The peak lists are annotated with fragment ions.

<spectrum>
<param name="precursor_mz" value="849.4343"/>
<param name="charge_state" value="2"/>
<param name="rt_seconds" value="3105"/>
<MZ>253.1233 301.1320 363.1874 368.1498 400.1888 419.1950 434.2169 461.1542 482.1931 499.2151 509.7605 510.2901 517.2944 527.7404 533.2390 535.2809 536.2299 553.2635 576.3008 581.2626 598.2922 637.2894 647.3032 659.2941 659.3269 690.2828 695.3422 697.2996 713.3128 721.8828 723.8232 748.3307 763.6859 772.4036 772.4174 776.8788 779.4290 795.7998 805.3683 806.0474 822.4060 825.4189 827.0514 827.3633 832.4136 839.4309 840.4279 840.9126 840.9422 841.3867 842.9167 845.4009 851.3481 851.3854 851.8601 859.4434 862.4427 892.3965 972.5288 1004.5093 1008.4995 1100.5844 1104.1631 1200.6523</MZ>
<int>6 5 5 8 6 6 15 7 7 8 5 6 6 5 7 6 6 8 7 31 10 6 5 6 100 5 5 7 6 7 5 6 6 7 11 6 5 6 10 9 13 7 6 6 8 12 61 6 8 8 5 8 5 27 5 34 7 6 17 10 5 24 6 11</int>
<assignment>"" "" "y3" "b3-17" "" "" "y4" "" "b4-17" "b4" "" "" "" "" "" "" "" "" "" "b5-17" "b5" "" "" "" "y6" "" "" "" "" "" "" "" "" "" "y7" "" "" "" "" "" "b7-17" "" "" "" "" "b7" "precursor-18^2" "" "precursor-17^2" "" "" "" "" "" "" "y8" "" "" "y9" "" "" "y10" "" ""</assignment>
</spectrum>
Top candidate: QQQNVQLSLPQATDK (prob. 0.99)
Mods: none
Chemical formula: C71H120N22O26
Bond coverage: 8 of 14
Neutral mass: 1696.854 Da
Termini: one end was not made by the enzyme
Order not fixed by the main ion series: Q1-N4, P10-Q11, T13-K15

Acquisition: Recorded for this sample: organism: Macaca fascicularis; material: sperm. Proteins were cut into peptides with trypsin. Recorded on timsTOF Pro.